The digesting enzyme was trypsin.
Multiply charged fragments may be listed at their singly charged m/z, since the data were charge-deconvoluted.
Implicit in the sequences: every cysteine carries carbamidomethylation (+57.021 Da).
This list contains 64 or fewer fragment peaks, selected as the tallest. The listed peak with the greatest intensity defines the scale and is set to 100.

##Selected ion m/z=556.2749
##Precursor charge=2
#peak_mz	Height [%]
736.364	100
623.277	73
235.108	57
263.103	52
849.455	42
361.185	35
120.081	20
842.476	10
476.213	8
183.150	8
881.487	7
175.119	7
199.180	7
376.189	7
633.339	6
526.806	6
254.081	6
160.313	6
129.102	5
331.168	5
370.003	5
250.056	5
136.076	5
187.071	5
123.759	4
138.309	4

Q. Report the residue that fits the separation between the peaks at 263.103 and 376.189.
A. Spacing 113.086 -> leucine or isoleucine (L/I), residue mass 113.084.

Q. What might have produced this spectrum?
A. DFILFN(+0.98)GER
Estimated probability: 0.99

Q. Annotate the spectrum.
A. 120.081 imm F; 175.119 y1; 187.071 internal-GE; 235.108 a2; 263.103 b2; 361.185 y3; 376.189 b3; 476.213 y4; 623.277 y5; 736.364 y6; 849.455 y7

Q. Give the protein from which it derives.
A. N-acyl-aliphatic-L-amino acid amidohydrolase (LOC113497610, A0A7E5VXE4, Trichoplusia ni), residues 181 to 189.

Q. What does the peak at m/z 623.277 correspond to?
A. Ion: y5. m/z: 623.277. Corresponds to the last 5 residues (FNGER), charge 1+.